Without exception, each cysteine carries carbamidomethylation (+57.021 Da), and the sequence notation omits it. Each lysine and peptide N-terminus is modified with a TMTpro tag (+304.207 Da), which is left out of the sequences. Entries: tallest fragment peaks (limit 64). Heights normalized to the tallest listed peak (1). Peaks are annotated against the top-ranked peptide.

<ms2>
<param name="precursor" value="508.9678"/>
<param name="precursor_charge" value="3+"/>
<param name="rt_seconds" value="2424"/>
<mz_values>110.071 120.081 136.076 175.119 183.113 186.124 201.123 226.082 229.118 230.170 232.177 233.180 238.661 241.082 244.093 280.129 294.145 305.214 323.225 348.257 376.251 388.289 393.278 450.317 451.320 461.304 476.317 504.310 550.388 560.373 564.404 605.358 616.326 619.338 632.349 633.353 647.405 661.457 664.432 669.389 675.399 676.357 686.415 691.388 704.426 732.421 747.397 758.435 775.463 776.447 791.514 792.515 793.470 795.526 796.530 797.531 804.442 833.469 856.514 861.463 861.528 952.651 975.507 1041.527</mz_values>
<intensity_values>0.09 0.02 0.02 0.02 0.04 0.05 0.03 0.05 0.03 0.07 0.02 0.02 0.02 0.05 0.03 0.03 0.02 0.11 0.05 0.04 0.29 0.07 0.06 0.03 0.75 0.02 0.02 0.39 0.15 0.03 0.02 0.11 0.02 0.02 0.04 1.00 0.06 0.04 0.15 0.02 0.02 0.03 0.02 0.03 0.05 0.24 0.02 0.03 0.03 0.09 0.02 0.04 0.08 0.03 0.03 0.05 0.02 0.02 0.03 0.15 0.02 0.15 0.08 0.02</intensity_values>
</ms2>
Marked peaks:
mz,ion
451.320,y1 +K
550.388,y2 +V
664.432,y3 +N
793.470,y4 +E
376.251,b1 +A
504.310,b2 +Q
633.353,b3 +E
732.421,b4 +V
861.463,b5 +E
975.507,b6 +N
647.405,y3-NH3
775.463,y4-H2O
776.447,y4-NH3
616.326,b3-NH3
348.257,a1
476.317,a2
605.358,a3
704.426,a4
833.469,a5
201.123,int EV-CO
226.082,int EN-H2O
229.118,int EV
244.093,int EN
305.214,cleaved tag
Peptide candidates:
* AQEVENVK - 99%
Mass error: +0.7 ppm; Protein match: Phosphatidylinositol 3,4,5-trisphosphate 5-phosphatase 1 (Inpp5d, P97573); Species: Rattus norvegicus; Precursor neutral mass: 1523.882 Da

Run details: The sample was taken from Rattus norvegicus. Peptides were produced with trypsin as the protease. The experiment used Q Exactive HF as its mass spectrometer.